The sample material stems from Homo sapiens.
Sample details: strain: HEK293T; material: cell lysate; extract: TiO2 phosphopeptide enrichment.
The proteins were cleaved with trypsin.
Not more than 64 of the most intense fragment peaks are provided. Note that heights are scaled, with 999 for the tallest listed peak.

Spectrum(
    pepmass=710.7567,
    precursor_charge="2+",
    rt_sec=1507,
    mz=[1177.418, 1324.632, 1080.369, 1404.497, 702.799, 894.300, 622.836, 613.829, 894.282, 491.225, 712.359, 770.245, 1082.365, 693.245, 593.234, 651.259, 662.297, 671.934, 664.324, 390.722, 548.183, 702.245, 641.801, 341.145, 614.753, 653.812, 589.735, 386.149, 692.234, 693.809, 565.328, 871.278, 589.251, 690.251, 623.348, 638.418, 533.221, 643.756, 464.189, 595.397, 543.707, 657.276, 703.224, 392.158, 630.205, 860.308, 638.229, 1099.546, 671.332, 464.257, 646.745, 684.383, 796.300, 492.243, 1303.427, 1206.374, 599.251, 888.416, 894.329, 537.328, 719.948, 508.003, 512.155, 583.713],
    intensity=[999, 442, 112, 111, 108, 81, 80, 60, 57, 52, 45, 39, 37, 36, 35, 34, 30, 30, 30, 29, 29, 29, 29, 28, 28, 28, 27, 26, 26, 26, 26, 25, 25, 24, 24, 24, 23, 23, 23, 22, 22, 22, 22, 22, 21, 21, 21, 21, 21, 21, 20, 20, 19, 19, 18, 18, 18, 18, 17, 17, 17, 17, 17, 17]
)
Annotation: b3 at 341.145, y4 at 491.225, y5 at 651.259, p-17^2+ at 702.245, b5 at 770.245, internal PWY(+79.97)C(+57.02)PS at 871.278, y6 at 894.282, y7 at 1080.369, y8 at 1177.418
Best match: ENPWY(+79.97)C(+57.02)PSC(+57.02)K (confidence 0.99)
PTMs: phosphorylation on Y5, carbamidomethylation on C6 and carbamidomethylation on C9
Precursor mass error: -0.0 ppm
Explained intensity: 40%
Bond coverage: 5 of 9
Protein: Ubiquitin carboxyl-terminal hydrolase 11 (USP11, P51784)
Precursor neutral mass: 1419.499 Da